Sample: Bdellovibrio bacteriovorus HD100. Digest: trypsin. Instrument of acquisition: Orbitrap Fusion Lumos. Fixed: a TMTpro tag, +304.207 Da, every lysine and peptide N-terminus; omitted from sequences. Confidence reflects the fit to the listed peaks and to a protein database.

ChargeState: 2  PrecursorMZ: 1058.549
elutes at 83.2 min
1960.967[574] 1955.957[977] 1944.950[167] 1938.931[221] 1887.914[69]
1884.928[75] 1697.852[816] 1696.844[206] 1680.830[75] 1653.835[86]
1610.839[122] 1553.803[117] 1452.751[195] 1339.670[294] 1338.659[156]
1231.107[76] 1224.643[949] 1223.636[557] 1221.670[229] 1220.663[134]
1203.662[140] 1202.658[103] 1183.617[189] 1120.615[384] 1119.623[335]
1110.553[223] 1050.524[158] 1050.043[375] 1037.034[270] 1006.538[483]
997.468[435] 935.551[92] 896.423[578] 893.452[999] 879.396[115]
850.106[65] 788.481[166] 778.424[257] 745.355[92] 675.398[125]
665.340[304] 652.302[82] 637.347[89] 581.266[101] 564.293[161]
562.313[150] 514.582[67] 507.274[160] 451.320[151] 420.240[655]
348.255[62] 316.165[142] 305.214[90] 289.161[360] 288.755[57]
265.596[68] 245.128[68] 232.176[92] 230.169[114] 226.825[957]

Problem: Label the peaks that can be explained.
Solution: 245.128 internal-PF, 289.161 y2, 305.214 tag ion, 316.165 internal-PFA, 420.240 b1, 507.274 b2, 564.293 b3, 581.266 y4, 637.347 a4, 652.302 y5, 665.340 b4, 778.424 b5, 879.396 y7-NH3, 893.452 b6, 896.423 y7, 997.468 y8, 1006.538 b7, 1110.553 y9, 1119.623 b8, 1202.658 b9-H2O, 1203.662 b9-H2O iso1, 1220.663 b9, 1223.636 y10, 1338.659 y11, 1696.844 y15

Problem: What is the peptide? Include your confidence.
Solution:
* DSGTIDIITPFAYENR (very strong, 99%)